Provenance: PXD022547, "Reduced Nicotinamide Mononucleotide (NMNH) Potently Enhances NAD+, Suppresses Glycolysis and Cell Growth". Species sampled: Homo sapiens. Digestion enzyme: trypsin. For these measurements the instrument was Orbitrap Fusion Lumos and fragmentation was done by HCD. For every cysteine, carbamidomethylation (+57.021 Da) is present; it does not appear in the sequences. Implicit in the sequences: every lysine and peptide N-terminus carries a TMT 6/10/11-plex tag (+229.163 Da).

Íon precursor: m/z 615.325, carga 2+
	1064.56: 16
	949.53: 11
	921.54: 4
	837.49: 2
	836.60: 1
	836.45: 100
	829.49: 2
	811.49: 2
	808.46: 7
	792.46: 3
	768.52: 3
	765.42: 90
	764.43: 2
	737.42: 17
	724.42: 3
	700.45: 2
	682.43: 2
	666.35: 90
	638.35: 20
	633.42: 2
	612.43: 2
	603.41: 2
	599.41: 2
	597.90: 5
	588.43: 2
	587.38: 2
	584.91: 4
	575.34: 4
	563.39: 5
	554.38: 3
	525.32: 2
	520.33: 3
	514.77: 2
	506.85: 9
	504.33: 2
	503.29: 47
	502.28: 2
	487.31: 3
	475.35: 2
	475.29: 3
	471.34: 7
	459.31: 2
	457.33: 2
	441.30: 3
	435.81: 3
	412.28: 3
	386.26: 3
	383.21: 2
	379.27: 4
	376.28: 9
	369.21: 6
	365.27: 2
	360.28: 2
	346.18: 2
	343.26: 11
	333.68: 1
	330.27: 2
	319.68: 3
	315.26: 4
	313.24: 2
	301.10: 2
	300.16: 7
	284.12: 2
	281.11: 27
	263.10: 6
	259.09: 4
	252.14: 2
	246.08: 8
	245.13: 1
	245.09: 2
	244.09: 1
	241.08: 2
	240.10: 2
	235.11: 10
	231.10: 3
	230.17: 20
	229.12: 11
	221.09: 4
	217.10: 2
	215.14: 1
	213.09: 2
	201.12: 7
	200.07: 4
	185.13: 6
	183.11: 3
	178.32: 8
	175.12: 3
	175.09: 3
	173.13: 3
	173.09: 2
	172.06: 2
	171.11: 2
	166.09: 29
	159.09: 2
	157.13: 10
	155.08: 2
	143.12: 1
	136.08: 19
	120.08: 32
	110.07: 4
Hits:
  LCYVALDF - very high, 99%
Monoisotopic mass: 1228.6365 Da
Intensity explained: 73%
Bond coverage: 7 of 7
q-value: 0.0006
Cleavage: one end was not made by the enzyme
Order not fixed by the main ion series: none
Ions assigned: 120.08 = Imm-F | 136.08 = Imm-Y | 143.12 = int. VA-CO | 157.13 = int. AL-CO | 166.09 = y1 | 171.11 = int. VA | 185.13 = int. AL | 201.12 = int. LD-CO | 229.12 = int. LD | 230.17 = intact tag | 263.10 = y2-H2O | 281.11 = y2 | 300.16 = int. ALD | 315.26 = a1 | 343.26 = b1 | 475.29 = a2 | 503.29 = b2 | 638.35 = a3 | 666.35 = b3 | 737.42 = a4 | 765.42 = b4 | 808.46 = a5 | 836.45 = b5 | 921.54 = a6 | 949.53 = b6 | 1064.56 = b7